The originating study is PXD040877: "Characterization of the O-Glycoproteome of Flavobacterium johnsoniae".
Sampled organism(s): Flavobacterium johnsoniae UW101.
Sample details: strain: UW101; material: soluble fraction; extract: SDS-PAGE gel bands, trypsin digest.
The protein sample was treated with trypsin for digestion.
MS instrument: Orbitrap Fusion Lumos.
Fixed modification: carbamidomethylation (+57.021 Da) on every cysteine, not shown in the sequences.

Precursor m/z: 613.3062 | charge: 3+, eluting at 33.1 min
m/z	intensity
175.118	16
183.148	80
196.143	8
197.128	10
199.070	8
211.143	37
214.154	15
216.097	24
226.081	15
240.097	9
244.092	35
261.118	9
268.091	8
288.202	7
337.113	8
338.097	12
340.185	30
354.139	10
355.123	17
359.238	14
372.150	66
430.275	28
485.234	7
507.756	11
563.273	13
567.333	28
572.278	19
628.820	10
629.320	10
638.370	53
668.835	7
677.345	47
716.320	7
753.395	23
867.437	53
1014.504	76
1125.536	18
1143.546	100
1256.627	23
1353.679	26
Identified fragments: 175.118 [y1], 288.202 [y2], 359.238 [y3], 430.275 [y4], 567.333 [y5], 638.370 [y6], 753.395 [y7], 867.437 [y8], 1014.504 [y9], 507.756 [y9 2+], 1143.546 [y10], 572.278 [y10 2+], 1256.627 [y11], 628.820 [y11 2+], 1353.679 [y12], 677.345 [y12 2+], 244.092 [b2], 372.150 [b3], 485.234 [b4], 1125.536 [y10-H2O], 563.273 [y10-H2O 2+], 668.835 [y12-NH3 2+], 226.081 [b2-H2O], 354.139 [b3-H2O], 355.123 [b3-NH3], 216.097 [a2], 183.148 [int. LP-CO], 211.143 [int. LP], 340.185 [int. PIE], 716.320 [int. PIEFND], 629.320 [y11 2+ M+1]
Sequence: NEQLPIEFNDAHAALR
Match probability: 0.99
Alternatives: none
PTMs: none
Explained intensity: 91%
Backbone bonds with an ion: 14 of 15
From protein: Uncharacterized protein (Fjoh_0504, A5FMM2)
Position in protein: 162-177
Taxon: Flavobacterium johnsoniae
Precursor neutral mass: 1836.897 Da
Order taken from the database: N1-E2